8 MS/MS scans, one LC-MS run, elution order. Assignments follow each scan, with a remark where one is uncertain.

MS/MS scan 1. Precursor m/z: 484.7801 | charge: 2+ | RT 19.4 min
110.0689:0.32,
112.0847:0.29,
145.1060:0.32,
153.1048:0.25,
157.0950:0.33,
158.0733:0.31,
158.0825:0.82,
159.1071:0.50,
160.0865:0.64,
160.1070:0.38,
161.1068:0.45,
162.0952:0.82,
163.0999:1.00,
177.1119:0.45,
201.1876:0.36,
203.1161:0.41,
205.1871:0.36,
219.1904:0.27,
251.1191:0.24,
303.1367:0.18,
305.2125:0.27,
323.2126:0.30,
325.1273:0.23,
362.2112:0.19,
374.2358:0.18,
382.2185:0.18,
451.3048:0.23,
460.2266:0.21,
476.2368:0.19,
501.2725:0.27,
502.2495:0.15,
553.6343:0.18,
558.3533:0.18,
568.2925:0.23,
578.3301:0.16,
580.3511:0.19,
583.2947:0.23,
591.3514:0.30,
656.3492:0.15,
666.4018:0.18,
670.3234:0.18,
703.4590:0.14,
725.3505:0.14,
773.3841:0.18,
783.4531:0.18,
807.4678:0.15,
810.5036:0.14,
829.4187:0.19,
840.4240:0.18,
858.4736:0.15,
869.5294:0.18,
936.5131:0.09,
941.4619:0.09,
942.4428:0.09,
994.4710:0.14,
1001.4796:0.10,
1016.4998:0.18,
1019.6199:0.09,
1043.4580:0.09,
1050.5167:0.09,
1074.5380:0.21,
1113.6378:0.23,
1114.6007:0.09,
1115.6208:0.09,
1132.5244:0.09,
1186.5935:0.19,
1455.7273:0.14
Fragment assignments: no assignments
ID: no peptide assigned
Measured neutral mass: 967.546 Da

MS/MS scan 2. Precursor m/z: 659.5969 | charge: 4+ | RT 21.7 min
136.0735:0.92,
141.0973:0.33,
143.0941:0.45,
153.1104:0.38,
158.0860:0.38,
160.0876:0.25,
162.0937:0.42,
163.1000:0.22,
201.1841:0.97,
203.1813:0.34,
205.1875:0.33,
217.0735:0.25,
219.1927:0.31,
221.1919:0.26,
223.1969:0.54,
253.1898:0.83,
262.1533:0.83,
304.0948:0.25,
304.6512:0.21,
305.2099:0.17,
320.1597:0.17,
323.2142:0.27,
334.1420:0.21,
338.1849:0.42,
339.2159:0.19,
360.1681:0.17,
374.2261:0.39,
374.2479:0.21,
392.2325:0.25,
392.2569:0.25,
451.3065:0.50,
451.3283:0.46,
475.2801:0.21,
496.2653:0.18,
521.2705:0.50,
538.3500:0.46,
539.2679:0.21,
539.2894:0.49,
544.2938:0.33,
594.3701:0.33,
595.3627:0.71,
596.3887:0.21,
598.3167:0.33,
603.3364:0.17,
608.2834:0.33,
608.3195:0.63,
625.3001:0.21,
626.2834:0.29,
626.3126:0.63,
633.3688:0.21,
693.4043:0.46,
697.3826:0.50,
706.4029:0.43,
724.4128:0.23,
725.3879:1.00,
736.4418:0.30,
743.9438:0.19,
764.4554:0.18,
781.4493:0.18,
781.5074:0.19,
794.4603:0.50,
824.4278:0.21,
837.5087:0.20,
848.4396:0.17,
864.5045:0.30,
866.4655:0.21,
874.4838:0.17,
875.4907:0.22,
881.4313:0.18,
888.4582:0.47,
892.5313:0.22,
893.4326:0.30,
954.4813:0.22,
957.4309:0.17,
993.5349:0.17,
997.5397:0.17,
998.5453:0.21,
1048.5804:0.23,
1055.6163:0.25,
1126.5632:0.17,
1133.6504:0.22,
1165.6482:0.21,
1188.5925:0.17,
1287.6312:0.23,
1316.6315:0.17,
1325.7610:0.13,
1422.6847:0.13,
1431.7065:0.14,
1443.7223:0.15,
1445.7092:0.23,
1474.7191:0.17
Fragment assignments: 451.3283 [y1 +K[iTRAQ8plex]]; 538.3500 [y2 +S]; 595.3627 [y3 +G]; 794.4603 [y5 +AQ]; 743.9438 [y12++]; 874.4838 [y14++ +C[Carbamidomethyl]T]; 539.2894 [b2 +[iTRAQ8plex]-SM[Oxidation]]; 626.3126 [b3 +S]; 725.3879 [b4 +V]; 888.4582 [b5 +Y]; 706.4029 [y4-NH3]; 521.2705 [b2-H2O]; 608.3195 [b3-H2O]; 598.3167 [a3]; 136.0735 [Imm-Y]
ID: [iTRAQ8plex]-SM[Oxidation]SVYC[Carbamidomethyl]TPTRPGLAAQGSK[iTRAQ8plex] 90%
Error: -5.1 ppm; Share of listed intensity explained: 27%; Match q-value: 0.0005; Measured neutral mass: 2634.358 Da

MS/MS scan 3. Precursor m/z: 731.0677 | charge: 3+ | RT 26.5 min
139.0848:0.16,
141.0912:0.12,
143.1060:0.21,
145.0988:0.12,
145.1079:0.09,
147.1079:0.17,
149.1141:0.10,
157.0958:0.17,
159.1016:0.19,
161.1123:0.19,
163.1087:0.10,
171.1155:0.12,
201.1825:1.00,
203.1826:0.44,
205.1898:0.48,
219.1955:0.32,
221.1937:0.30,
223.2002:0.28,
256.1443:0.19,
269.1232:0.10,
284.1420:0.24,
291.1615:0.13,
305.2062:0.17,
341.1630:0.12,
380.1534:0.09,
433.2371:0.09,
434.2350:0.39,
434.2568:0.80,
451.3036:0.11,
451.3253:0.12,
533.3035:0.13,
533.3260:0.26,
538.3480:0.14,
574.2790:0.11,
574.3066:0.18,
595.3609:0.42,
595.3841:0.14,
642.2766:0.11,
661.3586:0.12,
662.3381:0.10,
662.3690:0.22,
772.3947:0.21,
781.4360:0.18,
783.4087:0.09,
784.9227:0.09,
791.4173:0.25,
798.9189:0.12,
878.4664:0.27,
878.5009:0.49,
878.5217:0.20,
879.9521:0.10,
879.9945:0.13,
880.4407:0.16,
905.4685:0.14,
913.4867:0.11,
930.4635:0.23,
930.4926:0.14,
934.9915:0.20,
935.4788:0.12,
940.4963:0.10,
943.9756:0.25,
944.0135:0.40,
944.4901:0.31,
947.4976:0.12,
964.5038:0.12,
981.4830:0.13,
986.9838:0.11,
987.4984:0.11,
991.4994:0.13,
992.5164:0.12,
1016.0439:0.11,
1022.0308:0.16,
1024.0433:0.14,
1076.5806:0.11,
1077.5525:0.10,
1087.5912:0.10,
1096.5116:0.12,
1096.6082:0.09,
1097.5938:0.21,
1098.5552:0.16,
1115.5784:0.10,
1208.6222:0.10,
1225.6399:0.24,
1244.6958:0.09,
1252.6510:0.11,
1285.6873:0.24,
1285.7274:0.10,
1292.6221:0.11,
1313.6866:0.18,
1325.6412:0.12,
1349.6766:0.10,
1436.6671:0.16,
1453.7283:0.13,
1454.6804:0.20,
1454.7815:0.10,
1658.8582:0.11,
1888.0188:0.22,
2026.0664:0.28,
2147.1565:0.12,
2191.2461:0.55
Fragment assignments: 451.3253 [y1 +K[iTRAQ8plex]]; 538.3480 [y2 +S]; 595.3609 [y3 +G]; 781.4360 [y4 +W]; 878.5009 [y5 +P]; 1244.6958 [y9]; 1658.8582 [y12 +EER]; 434.2568 [b1 +[iTRAQ8plex]-E]; 533.3260 [b2 +V]; 662.3690 [b3 +E]; 791.4173 [b4 +E]; 947.4976 [b5 +R]; 1115.5784 [b7 +PA]; 1313.6866 [b9 +PT]; 798.9189 [b11++ +PW]; 930.4926 [b5-NH3]; 1097.5938 [b7-H2O]; 1098.5552 [b7-NH3]
ID: [iTRAQ8plex]-EVEERPAPTPWGSK[iTRAQ8plex] 99%
Error: -3.7 ppm; Share of listed intensity explained: 22%; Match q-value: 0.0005; Measured neutral mass: 2190.181 Da

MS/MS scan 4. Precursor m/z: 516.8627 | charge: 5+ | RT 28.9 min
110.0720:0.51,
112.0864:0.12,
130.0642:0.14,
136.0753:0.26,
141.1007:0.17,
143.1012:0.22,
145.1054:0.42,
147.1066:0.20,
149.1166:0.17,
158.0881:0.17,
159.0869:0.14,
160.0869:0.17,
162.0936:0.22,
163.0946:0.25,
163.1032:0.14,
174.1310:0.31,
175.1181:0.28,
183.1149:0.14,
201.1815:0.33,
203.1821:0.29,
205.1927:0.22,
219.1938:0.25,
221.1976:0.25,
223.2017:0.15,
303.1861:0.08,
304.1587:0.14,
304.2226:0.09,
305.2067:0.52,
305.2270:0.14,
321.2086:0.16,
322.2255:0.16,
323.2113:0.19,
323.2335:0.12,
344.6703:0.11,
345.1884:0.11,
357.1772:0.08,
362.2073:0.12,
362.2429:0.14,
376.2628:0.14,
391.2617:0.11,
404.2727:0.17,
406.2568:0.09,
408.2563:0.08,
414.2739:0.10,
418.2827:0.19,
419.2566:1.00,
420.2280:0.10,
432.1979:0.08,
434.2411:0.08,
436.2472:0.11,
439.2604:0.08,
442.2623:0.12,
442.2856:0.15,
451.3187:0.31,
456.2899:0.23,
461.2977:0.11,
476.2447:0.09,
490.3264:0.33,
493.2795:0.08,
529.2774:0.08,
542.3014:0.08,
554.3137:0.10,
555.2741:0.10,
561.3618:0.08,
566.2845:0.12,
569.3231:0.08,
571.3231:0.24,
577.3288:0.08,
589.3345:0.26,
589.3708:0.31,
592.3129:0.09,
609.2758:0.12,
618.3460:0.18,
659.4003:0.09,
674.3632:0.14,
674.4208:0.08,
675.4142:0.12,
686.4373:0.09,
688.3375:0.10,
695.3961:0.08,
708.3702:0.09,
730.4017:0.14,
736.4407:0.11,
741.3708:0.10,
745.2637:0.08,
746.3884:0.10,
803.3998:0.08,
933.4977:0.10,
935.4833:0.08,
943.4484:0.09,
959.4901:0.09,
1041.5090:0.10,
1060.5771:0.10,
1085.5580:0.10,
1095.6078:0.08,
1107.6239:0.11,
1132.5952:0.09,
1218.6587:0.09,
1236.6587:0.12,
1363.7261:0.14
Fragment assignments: 175.1181 [y1 +R]; 456.2899 [y4 +API]; 571.3231 [y5 +D]; 708.3702 [y6 +H]; 436.2472 [b1 +[iTRAQ8plex]-M]; 688.3375 [b3 +HD]; 344.6703 [b3++]; 566.2845 [b7++]; 439.2604 [y4-NH3]; 1060.5771 [y10-H2O]; 408.2563 [a1]; 110.0720 [Imm-H]; 112.0864 [Imm-R-NH3]
ID: [iTRAQ8plex]-MHDLNTDQENLVGTHDAPIR 90%
Error: +2.6 ppm; Share of listed intensity explained: 13%; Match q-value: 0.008; Measured neutral mass: 2579.277 Da

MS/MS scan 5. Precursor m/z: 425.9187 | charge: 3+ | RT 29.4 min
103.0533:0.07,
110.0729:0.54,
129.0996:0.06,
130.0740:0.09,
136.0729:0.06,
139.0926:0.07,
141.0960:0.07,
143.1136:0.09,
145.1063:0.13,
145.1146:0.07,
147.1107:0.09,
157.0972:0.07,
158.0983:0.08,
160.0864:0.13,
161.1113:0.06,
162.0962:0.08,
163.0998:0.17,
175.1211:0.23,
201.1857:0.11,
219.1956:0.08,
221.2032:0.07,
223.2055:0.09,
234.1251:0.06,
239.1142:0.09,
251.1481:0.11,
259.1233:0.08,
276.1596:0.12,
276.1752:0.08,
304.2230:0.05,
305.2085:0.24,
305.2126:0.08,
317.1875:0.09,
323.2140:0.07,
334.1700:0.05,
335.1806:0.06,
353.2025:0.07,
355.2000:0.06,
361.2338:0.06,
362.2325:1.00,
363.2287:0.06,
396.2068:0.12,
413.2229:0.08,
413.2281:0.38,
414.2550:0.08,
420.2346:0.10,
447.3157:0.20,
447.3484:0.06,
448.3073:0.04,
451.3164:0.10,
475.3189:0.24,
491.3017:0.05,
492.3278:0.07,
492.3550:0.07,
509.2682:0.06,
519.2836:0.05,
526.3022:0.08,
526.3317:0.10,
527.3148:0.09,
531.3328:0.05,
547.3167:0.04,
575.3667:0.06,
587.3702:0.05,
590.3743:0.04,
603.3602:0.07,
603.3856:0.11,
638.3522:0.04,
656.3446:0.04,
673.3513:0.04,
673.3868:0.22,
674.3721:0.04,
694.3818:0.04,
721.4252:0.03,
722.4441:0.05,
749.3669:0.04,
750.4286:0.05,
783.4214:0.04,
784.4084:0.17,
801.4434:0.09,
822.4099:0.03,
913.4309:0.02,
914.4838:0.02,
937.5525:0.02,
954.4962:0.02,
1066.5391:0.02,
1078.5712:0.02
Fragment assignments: 175.1211 [y1 +R]; 413.2281 [y3 +HT]; 526.3022 [y4 +L]; 673.3868 [y5 +F]; 801.4434 [y6 +Q]; 362.2325 [b1 +[iTRAQ8plex]-G]; 475.3189 [b2 +L]; 603.3856 [b3 +Q]; 130.0740 [y2-NH3++]; 396.2068 [y3-NH3]; 656.3446 [y5-NH3]; 783.4214 [y6-H2O]; 784.4084 [y6-NH3]; 447.3157 [a2]; 239.1142 [HT internal]; 110.0729 [Imm-H]; 305.2126 [tag ion]
ID: [iTRAQ8plex]-GLQFLHTR 85%
Error: -4.6 ppm; Share of listed intensity explained: 45%; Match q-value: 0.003; Measured neutral mass: 1274.734 Da

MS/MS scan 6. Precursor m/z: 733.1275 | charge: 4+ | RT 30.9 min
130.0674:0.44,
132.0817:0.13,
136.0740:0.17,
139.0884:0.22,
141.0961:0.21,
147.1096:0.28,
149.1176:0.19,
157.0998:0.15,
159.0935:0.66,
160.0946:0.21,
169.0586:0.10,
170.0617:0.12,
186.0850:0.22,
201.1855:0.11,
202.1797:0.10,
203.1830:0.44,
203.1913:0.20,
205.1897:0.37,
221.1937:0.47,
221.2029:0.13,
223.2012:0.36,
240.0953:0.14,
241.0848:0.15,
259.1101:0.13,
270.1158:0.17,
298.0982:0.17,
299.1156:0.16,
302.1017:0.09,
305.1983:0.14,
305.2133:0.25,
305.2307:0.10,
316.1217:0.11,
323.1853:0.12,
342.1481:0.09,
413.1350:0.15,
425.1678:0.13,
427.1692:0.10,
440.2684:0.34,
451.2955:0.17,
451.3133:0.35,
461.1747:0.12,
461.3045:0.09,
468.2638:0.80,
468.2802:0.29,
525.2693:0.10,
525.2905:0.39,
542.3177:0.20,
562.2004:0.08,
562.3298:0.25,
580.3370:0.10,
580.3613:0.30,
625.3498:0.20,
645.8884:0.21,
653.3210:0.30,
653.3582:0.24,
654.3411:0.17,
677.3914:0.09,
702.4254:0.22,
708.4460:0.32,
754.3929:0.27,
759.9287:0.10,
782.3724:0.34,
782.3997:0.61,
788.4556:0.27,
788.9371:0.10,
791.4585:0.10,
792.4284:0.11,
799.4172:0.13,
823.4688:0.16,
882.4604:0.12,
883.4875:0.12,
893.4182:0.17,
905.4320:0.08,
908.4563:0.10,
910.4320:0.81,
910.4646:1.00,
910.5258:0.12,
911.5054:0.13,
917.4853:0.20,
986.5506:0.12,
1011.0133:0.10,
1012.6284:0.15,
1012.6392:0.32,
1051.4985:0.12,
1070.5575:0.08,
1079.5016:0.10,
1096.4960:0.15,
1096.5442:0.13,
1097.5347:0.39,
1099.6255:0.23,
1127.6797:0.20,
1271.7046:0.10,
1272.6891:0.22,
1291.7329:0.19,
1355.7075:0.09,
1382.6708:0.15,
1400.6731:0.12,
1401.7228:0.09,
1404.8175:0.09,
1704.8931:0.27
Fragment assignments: 451.3133 [y1 +K[iTRAQ8plex]]; 580.3613 [y2 +E]; 1127.6797 [y4 +DK[iTRAQ8plex]]; 645.8884 [y5++ +Y]; 702.4254 [y6++ +L]; 759.9287 [y7++ +D]; 788.4556 [y8++ +G]; 1704.8931 [y9 +E]; 917.4853 [y10++ +E]; 468.2802 [b1 +[iTRAQ8plex]-Y]; 525.2905 [b2 +G]; 653.3582 [b3 +Q]; 782.3997 [b4 +E]; 910.4646 [b5 +Q]; 1096.5442 [b6 +W]; 893.4182 [b5-NH3]; 1079.5016 [b6-NH3]; 625.3498 [a3]; 882.4604 [a5]; 136.0740 [Imm-Y]; 159.0935 [Imm-W]; 305.2133 [tag ion]; 160.0946 [Imm-W isotope]
ID: [iTRAQ8plex]-YGQEQWEEGDLYDK[iTRAQ8plex]EK[iTRAQ8plex] 99%
Error: -3.4 ppm; Share of listed intensity explained: 31%; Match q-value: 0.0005; Measured neutral mass: 2928.481 Da

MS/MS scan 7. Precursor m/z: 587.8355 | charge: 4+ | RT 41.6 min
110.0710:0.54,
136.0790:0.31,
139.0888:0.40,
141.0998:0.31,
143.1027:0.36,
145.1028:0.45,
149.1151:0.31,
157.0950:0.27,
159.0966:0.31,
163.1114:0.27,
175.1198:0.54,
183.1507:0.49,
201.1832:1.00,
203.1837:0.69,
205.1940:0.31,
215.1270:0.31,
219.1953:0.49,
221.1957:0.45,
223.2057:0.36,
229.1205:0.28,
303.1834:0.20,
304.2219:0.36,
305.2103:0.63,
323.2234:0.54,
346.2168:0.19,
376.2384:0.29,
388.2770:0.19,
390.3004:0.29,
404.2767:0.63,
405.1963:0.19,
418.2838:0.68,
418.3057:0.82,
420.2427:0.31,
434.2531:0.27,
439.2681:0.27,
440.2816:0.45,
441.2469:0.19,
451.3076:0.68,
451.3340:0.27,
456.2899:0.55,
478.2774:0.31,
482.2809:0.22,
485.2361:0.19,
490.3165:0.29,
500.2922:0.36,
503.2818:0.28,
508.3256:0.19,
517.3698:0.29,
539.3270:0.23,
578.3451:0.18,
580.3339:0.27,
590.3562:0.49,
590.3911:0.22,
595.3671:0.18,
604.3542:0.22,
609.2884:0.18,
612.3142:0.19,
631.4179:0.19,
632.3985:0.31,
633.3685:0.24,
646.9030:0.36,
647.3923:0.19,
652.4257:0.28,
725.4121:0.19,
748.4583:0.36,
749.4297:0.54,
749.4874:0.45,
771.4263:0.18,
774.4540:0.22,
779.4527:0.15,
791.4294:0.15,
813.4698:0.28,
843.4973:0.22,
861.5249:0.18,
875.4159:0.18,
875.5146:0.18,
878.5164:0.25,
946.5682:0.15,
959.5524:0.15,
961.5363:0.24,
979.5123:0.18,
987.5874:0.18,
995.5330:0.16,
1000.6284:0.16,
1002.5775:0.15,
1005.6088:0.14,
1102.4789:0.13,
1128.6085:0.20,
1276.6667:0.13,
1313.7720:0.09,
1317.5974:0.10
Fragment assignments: 175.1198 [y1 +R]; 1005.6088 [y6]; 404.2767 [b1 +[iTRAQ8plex]-V]; 517.3698 [b2 +L]; 774.4540 [b4 +EQ]; 1128.6085 [b7 +QPE]; 725.4121 [b15+++]; 305.2103 [tag ion]
ID: [iTRAQ8plex]-VLEQQPETGGQK[iTRAQ8plex]RGGR 30%
Measured neutral mass: 2347.313 Da

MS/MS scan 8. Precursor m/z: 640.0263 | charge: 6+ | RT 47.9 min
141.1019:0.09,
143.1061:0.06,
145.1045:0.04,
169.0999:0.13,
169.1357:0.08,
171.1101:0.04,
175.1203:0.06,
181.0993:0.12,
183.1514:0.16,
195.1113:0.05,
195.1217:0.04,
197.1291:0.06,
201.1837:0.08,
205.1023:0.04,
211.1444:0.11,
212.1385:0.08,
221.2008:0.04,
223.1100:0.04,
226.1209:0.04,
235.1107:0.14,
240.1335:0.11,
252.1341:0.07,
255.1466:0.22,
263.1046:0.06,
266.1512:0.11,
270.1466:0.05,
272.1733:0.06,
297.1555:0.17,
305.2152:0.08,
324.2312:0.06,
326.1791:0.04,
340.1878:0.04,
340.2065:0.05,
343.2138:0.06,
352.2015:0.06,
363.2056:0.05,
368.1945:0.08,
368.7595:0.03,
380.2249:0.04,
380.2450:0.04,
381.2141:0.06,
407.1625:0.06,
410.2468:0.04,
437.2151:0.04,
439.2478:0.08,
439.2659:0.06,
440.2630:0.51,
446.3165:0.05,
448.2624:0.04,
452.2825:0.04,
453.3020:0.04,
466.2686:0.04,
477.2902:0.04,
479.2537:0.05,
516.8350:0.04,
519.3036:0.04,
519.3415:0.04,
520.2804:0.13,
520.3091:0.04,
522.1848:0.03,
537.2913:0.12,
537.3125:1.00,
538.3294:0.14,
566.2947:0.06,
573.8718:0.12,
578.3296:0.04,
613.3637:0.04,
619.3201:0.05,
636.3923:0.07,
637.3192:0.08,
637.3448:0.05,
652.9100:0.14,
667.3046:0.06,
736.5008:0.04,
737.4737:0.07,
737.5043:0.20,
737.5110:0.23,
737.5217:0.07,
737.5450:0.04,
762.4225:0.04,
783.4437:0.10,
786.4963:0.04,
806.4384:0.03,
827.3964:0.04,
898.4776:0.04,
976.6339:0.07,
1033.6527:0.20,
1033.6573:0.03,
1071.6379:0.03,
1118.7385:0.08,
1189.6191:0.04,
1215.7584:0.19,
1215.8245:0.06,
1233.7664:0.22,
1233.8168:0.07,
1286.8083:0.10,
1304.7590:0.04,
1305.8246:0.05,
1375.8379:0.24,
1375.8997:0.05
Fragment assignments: 175.1203 [y1 +R]; 272.1733 [y2 +P]; 343.2138 [y3 +A]; 440.2630 [y4 +P]; 537.3125 [y5 +P]; 636.3923 [y6 +V]; 783.4437 [y7 +F]; 898.4776 [y8 +D]; 1189.6191 [y11 +FGS]; 737.5110 [b1 +[iTRAQ8plex]-K[iTRAQ8plex]]; 453.3020 [b3++ +PA]; 976.6339 [b4 +A]; 1033.6573 [b5 +G]; 573.8718 [b6++ +L]; 1233.7664 [b7 +S]; 652.9100 [b8++ +A]; 1375.8379 [b9 +A]; 786.4963 [b11++ +PV]; 255.1466 [y2-NH3]; 326.1791 [y3-NH3]; 520.2804 [y5-NH3]; 1215.7584 [b7-H2O]; 1286.8083 [b8-H2O]; 195.1113 [PP internal]; 197.1291 [PV internal]; 211.1444 [PL internal]; 240.1335 [PAA internal]; 252.1341 [PTA-H2O internal]; 263.1046 [DF internal]; 266.1512 [PPA internal]; 270.1466 [PTA internal]; 297.1555 [PAAG internal]; 368.1945 [PAAGA internal]; 466.2686 [PVPTA internal]
ID: [iTRAQ8plex]-K[iTRAQ8plex]PAAGLSAAPVPTAPAAGAPLLDFGSDFVPPAPR 99%
Error: -4.0 ppm; Share of listed intensity explained: 53%; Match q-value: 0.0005; Measured neutral mass: 3834.114 Da

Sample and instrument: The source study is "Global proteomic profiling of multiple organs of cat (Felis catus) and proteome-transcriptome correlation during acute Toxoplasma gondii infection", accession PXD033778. Species of origin: Felis catus. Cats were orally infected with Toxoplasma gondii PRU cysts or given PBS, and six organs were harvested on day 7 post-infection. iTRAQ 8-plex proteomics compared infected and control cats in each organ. Sample details: time: 7 days post-infection. The digestion used trypsin. The peptides were measured on TripleTOF 5600.